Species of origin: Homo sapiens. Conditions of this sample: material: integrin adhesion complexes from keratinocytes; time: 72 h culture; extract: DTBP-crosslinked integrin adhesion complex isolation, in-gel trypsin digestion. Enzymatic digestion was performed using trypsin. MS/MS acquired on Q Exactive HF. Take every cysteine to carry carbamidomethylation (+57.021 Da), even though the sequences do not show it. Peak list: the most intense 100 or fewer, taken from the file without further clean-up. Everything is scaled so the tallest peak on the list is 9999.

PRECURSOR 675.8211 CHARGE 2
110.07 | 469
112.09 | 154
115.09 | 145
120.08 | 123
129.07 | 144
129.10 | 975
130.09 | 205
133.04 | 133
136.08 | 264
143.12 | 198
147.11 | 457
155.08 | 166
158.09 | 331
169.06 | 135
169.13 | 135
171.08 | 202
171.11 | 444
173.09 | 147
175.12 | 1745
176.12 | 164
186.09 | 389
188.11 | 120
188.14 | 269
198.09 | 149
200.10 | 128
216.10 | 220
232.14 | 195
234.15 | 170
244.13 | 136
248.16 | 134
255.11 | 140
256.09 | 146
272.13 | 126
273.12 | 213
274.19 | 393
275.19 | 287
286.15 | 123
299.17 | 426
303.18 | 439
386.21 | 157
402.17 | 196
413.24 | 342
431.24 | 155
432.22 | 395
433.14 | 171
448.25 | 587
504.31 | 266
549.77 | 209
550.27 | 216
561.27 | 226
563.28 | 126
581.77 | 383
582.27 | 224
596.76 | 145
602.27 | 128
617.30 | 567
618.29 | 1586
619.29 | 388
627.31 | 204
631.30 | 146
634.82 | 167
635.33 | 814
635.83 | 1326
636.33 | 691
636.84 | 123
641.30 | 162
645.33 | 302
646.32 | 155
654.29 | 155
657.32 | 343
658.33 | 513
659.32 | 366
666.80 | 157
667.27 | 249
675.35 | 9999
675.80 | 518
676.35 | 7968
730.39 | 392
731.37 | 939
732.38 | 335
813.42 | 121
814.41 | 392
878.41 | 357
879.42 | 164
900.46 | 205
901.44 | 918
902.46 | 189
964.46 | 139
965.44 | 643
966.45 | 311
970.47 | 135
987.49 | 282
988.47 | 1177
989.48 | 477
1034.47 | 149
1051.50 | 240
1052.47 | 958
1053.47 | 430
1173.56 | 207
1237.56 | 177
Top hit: LGQSSM(ox)LGEQ(deam)GAR
Assignment confidence: secure, 99%
Calculated mass: 1349.6245 Da
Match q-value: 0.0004
Organism: Homo sapiens
Precursor neutral mass: 1349.628 Da
What each peak is:
112.09	imm R-NH3
143.12	a2
158.09	y1-NH3
171.11	b2
175.12	y1
176.12	y1 M+1
286.15	y3-NH3
299.17	b3
303.18	y3
386.21	b4
432.22	y4
561.27	y5
581.77	y11-H2O++
582.27	y11-H2O++ M+1
602.27	b6-H2O
618.29	y6
619.29	y6 M+1
731.37	y7
732.38	y7 M+1
814.41	y8-CH4SO
878.41	y8
879.42	y8 M+1
901.44	y9-CH4SO
965.44	y9
966.45	y9 M+1
988.47	y10-CH4SO
989.48	y10-CH4SO M+1
1034.47	y10-H2O
1052.47	y10
1053.47	y10 M+1
1173.56	y12-CH4SO
1237.56	y12